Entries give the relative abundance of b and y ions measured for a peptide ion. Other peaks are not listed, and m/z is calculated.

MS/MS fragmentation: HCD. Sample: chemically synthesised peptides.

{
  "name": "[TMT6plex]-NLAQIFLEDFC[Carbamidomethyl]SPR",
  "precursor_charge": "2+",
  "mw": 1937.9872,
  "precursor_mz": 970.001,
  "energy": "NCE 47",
  "mzs": [175.119, 272.172, 344.213, 359.204, 457.297, 519.234, 528.334, 656.393, 666.303, 769.477, 781.330, 910.372, 916.545, 1023.456, 1170.525],
  "intensities": [190, 230, 1000, 80, 470, 50, 470, 540, 340, 170, 50, 10, 60, 20, 20],
  "annotation": ["y1", "y2", "b1", "y3", "b2", "y4", "b3", "b4", "y5", "b5", "y6", "y7", "b6", "y8", "y9"]
}

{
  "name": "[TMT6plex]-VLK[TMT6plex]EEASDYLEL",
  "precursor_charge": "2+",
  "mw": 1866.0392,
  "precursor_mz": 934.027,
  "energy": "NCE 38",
  "mzs": [132.102, 329.239, 442.323, 564.855, 608.371, 665.885, 747.416, 803.958, 868.480, 928.623, 1057.666, 1330.762, 1493.825],
  "intensities": [10, 50, 20, 50, 40, 1000, 300, 100, 90, 10, 20, 40, 10],
  "annotation": ["y1", "b1", "b2", "b6²⁺", "b7²⁺", "b8²⁺", "b9²⁺", "b10²⁺", "b11²⁺", "b4", "b5", "b8", "b9"]
}

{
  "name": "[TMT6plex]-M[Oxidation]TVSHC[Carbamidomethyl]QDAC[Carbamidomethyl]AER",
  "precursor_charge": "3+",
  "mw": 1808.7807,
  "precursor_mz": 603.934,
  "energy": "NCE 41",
  "mzs": [175.119, 304.162, 375.199, 377.206, 401.210, 478.253, 535.229, 573.724, 577.322, 602.768, 606.266, 617.240, 664.354, 666.775, 721.293, 801.413, 849.352, 1009.383, 1146.442, 1233.474],
  "intensities": [610, 100, 140, 80, 80, 190, 230, 190, 210, 60, 1000, 80, 390, 90, 550, 40, 540, 670, 70, 70],
  "annotation": ["y1", "y2", "y3", "b1", "b5²⁺", "b2", "y4", "y9²⁺", "b3", "b8²⁺", "y5", "y10²⁺", "b4", "y11²⁺", "y6", "b5", "y7", "y8", "y9", "y10"]
}

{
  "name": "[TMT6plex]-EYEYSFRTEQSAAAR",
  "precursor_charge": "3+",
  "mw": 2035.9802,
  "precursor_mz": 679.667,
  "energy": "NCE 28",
  "mzs": [175.119, 246.156, 317.193, 359.213, 388.230, 475.262, 495.260, 522.276, 568.794, 602.795, 603.321, 612.310, 651.319, 653.319, 693.842, 717.841, 732.363, 758.363, 781.870, 814.382, 825.386, 833.411, 839.895, 860.904, 896.423, 901.414, 931.942],
  "intensities": [980, 170, 70, 280, 90, 260, 40, 110, 70, 330, 520, 100, 840, 140, 1000, 400, 190, 100, 90, 260, 190, 390, 370, 380, 650, 190, 390],
  "annotation": ["y1", "y2", "y3", "b1", "y4", "y5", "y9²⁺", "b2", "y10²⁺", "b7²⁺", "y6", "y11²⁺", "b3", "b8²⁺", "y12²⁺", "b9²⁺", "y7", "y13²⁺", "b10²⁺", "b4", "b11²⁺", "y8", "y14²⁺", "b12²⁺", "b13²⁺", "b5", "b14²⁺"]
}

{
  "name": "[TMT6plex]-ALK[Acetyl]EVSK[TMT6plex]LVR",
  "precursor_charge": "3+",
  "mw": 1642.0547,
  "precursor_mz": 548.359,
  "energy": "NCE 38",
  "mzs": [175.119, 274.187, 292.702, 301.207, 357.223, 372.768, 387.271, 406.758, 414.291, 416.284, 450.274, 465.819, 530.340, 584.397, 615.393, 628.903, 671.935, 685.445, 713.440, 734.979, 812.508, 831.561, 930.630, 1059.672],
  "intensities": [1000, 50, 170, 240, 140, 40, 50, 60, 160, 60, 30, 730, 90, 310, 260, 700, 460, 830, 520, 850, 70, 70, 50, 30],
  "annotation": ["y1", "y2", "b3²⁺", "b1", "b4²⁺", "y4²⁺", "y3", "b5²⁺", "b2", "y5²⁺", "b6²⁺", "y6²⁺", "y7²⁺", "b3", "y8²⁺", "b7²⁺", "y9²⁺", "b8²⁺", "b4", "b9²⁺", "b5", "y5", "y6", "y7"]
}

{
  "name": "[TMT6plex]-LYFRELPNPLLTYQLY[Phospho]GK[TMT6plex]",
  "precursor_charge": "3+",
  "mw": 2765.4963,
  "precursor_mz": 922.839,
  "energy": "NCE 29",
  "mzs": [338.667, 343.254, 376.276, 395.209, 405.247, 433.297, 459.238, 469.768, 506.318, 526.311, 540.770, 574.837, 591.294, 631.858, 647.836, 653.386, 676.327, 680.385, 736.927, 752.904, 789.411, 793.469, 843.993, 858.452, 925.524, 938.530, 989.554, 1046.096, 1051.614, 1080.533, 1167.610, 1181.581, 1196.121, 1212.632, 1262.709, 1294.665, 1585.930],
  "intensities": [10, 90, 110, 110, 40, 370, 240, 160, 40, 350, 190, 40, 170, 430, 80, 20, 490, 90, 660, 220, 500, 1000, 710, 150, 470, 30, 550, 210, 70, 160, 90, 200, 20, 40, 40, 80, 20],
  "annotation": ["y3²⁺", "b1", "y1", "y4²⁺", "b4²⁺", "y2", "y5²⁺", "b5²⁺", "b2", "b6²⁺", "y6²⁺", "b7²⁺", "y7²⁺", "b8²⁺", "y8²⁺", "b3", "y3", "b9²⁺", "b10²⁺", "y10²⁺", "y4", "b11²⁺", "b12²⁺", "y12²⁺", "b13²⁺", "b5", "b14²⁺", "b15²⁺", "b6", "y6", "b16²⁺", "y7", "b17²⁺", "y17²⁺", "b8", "y8", "b11"]
}

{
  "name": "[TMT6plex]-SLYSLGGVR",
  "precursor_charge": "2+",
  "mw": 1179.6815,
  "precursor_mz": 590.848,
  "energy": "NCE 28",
  "mzs": [175.119, 317.202, 388.230, 430.286, 588.346, 593.350, 680.382, 751.410, 793.466, 850.487, 864.494, 907.509, 1006.577],
  "intensities": [1000, 430, 180, 370, 260, 430, 420, 410, 350, 390, 340, 770, 570],
  "annotation": ["y1", "b1", "y4", "b2", "y6", "b3", "b4", "y7", "b5", "b6", "y8", "b7", "b8"]
}

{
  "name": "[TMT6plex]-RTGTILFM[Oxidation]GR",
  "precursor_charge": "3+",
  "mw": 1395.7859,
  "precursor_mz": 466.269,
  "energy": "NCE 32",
  "mzs": [175.119, 193.639, 232.140, 244.163, 272.674, 323.198, 379.176, 379.740, 436.282, 487.319, 509.816, 526.244, 583.334, 611.844, 639.328, 645.388, 752.412, 758.472, 871.556, 1018.625],
  "intensities": [411, 123, 192, 41, 96, 233, 123, 343, 1000, 41, 863, 452, 260, 123, 411, 137, 137, 233, 247, 68],
  "annotation": ["y1", "b1²⁺", "y2", "b2²⁺", "b3²⁺", "b4²⁺", "y3", "b5²⁺", "b6²⁺", "b2", "b7²⁺", "y4", "b8²⁺", "b9²⁺", "y5", "b4", "y6", "b5", "b6", "b7"]
}

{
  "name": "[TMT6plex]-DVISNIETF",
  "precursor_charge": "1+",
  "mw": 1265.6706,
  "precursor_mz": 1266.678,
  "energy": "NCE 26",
  "mzs": [345.197, 444.266, 557.350, 644.382, 758.425, 871.509, 922.488, 1000.551, 1101.599],
  "intensities": [110, 240, 530, 270, 540, 950, 20, 1000, 680],
  "annotation": ["b1", "b2", "b3", "b4", "b5", "b6", "y8", "b7", "b8"]
}

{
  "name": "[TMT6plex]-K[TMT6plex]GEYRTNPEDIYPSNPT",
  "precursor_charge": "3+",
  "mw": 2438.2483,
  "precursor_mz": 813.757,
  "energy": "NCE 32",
  "mzs": [217.118, 331.161, 515.246, 546.832, 587.428, 654.377, 678.309, 767.425, 773.492, 824.938, 881.480, 963.012, 1011.538, 1055.054, 1112.076],
  "intensities": [870, 70, 120, 10, 30, 60, 30, 60, 40, 1000, 440, 720, 30, 140, 500],
  "annotation": ["y2", "y3", "y5", "b5²⁺", "b1", "b7²⁺", "y6", "b9²⁺", "b3", "b10²⁺", "b11²⁺", "b12²⁺", "b13²⁺", "b14²⁺", "b15²⁺"]
}